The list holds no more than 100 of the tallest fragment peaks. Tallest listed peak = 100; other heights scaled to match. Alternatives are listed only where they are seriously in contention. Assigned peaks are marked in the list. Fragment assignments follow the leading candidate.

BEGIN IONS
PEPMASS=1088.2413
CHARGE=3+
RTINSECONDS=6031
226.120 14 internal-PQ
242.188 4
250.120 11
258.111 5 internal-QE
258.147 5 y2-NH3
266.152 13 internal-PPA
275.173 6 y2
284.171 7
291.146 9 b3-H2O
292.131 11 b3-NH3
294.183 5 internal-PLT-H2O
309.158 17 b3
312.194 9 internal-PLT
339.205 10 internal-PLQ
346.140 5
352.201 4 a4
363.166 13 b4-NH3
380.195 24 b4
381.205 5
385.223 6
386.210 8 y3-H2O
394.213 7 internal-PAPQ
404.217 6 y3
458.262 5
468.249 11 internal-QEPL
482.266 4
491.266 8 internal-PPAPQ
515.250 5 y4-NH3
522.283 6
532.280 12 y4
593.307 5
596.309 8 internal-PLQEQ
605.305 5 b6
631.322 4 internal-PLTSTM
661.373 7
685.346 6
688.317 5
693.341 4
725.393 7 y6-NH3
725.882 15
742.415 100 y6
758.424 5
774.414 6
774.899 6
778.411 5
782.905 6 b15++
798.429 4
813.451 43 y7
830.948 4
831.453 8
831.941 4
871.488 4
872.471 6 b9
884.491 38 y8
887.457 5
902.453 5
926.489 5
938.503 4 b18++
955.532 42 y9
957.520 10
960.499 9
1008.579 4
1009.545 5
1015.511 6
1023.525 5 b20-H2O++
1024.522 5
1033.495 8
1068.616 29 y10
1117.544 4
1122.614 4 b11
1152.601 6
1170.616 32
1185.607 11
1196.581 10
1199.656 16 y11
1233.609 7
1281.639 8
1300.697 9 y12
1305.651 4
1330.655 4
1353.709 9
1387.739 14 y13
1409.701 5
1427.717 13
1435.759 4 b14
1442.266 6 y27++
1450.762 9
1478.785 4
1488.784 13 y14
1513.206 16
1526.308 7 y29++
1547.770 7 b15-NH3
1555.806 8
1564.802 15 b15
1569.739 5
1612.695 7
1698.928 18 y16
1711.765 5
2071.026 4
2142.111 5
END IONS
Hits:
1) NPPAPQPAVHIQGQEPLTSTMLAAAPLQEQK - very high, 99%
Mods: none
Molecular formula: C143H232N40O45S
Precursor error: +6.3 ppm
Explained intensity: 62%
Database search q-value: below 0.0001
Order not shown by the fragments: N1-P2, P5-Q6, P7-V9, H10-I11, Q12-Q14, P16-L17, P26-L27, Q30-K31

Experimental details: In terms of species, the sample is from Bombyx mori. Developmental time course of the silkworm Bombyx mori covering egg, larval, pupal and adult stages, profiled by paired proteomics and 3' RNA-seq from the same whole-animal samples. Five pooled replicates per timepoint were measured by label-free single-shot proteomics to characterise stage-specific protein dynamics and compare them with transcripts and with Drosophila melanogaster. Digestion of the proteins employed trypsin. Fragmentation: HCD; instrument: Orbitrap Exploris 480.